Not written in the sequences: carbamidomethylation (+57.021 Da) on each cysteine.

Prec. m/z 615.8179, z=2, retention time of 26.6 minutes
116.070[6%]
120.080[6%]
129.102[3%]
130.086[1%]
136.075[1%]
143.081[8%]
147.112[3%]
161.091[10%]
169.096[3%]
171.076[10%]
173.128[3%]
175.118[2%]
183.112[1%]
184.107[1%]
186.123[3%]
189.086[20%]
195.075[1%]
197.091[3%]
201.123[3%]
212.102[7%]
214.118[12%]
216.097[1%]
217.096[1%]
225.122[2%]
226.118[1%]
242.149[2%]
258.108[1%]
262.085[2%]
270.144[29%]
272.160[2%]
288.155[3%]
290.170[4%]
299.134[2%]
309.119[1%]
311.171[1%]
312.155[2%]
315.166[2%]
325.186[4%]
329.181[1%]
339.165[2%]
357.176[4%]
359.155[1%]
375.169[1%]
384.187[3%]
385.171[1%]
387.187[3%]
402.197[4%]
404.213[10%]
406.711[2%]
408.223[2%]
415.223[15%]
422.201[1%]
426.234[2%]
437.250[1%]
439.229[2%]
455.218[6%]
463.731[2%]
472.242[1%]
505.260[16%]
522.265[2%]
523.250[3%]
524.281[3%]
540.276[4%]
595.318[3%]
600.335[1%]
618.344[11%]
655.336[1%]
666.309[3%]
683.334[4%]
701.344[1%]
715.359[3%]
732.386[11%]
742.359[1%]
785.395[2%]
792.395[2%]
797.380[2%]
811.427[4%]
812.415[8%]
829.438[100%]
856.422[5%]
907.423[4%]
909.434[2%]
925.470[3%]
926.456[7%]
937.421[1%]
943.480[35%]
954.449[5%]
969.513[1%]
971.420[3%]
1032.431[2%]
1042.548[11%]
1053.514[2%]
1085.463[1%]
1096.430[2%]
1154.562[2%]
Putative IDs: {"STVNPNLTNE[Methyl]K": "90%"}
Elemental formula: C51H87N15O20
Calculated mass: 1229.6252 Da
Precursor mass error: -3.2 ppm
Share of listed intensity explained: 77%
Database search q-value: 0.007
Neutral mass: 1229.621 Da
Residues the ladder does not order: S1-T2
Peaks accounted for: 129.10 y1-H2O+ | 130.09 y1-NH3+ | 147.11 y1+ | 161.09 a2+ | 171.08 b2-H2O+ | 173.13 int TV-CO | 183.11 int TV-H2O | 184.11 int NP-CO | 186.12 int VN-CO | 189.09 b2+ | 201.12 int TV | 212.10 int NP | 214.12 int VN | 216.10 int TN | 258.11 int NE[Methyl] | 270.14 b3-H2O+ | 272.16 y2-H2O+ | 288.16 b3+ | 290.17 y2+ | 311.17 int VNP | 315.17 int TVN | 325.19 int PNL | 329.18 int NLT | 359.16 int TNE[Methyl] | 384.19 b4-H2O+ | 385.17 b4-NH3+ | 387.19 y3-NH3+ | 402.20 b4+ | 404.21 y3+ | 406.71 y7-NH3++ | 415.22 y7++ | 426.23 int PNLT | 439.23 int NPNL | 463.73 y8-NH3++ | 472.24 y8++ | 505.26 y4+ | 540.28 int PNLTN | 600.34 y5-H2O+ | 618.34 y5+ | 683.33 int PNLTNE[Methyl] | 715.36 y6-NH3+ | 732.39 y6+ | 811.43 y7-H2O+ | 812.42 y7-NH3+ | 829.44 y7+ | 925.47 y8-H2O+ | 926.46 y8-NH3+ | 943.48 y8+ | 1042.55 y9+

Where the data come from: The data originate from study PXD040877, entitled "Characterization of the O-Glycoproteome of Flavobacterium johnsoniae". Origin (species): Flavobacterium johnsoniae UW101. Experimental condition: strain: UW101; extract: SDS-PAGE gel bands, trypsin digest. Peptides were produced with trypsin as the protease. MS used: Orbitrap Fusion Lumos.